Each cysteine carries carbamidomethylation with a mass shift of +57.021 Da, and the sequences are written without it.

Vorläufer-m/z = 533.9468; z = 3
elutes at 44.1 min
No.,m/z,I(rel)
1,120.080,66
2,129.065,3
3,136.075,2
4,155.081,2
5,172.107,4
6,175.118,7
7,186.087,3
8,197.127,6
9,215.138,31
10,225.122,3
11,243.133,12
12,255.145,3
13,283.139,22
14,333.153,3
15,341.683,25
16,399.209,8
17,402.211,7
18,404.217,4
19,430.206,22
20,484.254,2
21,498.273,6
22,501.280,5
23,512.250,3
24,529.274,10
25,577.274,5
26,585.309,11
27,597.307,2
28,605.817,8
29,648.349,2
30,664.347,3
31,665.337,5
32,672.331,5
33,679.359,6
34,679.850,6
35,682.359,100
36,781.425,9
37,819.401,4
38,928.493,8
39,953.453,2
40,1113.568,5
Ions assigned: 175.118 y1 +R; 399.209 y3 +SH; 498.273 y4 +V; 585.309 y5 +S; 682.359 y6 +P; 341.683 y6^2; 781.425 y7 +V; 928.493 y8 +F; 1113.568 y10 +GQ; 605.817 y11^2 +P; 679.359 y12^2 +F; 243.133 b2 +EI; 672.331 b6; 819.401 b7 +F; 664.347 y6-H2O; 665.337 y6-NH3; 597.307 y11-NH3^2; 225.122 b2-H2O; 215.138 a2; 155.081 int PG; 186.087 int GQ; 197.127 int VP; 283.139 int PGQ; 333.153 int GQF; 430.206 int FPGQ; 529.274 int PGQFV; 120.080 imm. F
Matches:
#1 EIFPGQFVPSVSHR (confidence 0.99)
Modified residues: none
Formula: C74H110N20O20
Share of listed intensity explained: 89%
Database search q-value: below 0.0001
Protein match: NAD-dependent protein deacetylase sir-2.1 (sir-2.1, Q21921)
Taxon: Caenorhabditis elegans
Residues whose order the peaks leave open: E1-I2, G5-Q6, S12-H13

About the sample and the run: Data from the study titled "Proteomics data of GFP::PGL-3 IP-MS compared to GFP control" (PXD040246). Sample organism: Caenorhabditis elegans. Conditions of this sample: material: embryos; treatment: heat stress (26 °C); extract: GFP-Trap immunoprecipitation. The proteins had been digested by trypsin. Measured on Orbitrap Exploris 480 (HCD).